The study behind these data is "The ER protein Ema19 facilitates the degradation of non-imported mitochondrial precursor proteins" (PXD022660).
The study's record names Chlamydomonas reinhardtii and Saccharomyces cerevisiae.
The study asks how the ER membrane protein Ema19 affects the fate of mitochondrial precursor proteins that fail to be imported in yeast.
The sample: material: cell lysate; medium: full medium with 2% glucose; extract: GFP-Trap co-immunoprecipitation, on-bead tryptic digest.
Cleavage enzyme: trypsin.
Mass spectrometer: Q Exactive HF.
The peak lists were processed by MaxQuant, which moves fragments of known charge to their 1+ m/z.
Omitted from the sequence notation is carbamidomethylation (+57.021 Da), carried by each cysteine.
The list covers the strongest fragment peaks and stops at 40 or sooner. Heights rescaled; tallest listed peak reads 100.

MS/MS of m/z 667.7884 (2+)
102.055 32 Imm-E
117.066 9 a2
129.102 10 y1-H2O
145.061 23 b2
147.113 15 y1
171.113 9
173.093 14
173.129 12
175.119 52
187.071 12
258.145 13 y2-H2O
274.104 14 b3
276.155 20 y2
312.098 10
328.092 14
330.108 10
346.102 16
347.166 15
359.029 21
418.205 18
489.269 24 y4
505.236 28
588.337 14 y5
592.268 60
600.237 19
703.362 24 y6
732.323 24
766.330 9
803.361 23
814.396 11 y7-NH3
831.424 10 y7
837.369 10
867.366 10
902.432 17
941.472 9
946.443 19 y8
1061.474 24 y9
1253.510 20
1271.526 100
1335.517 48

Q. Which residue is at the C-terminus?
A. K = lysine.

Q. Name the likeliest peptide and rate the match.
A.
1) SGEDDQDVNVEK (confidence 99%)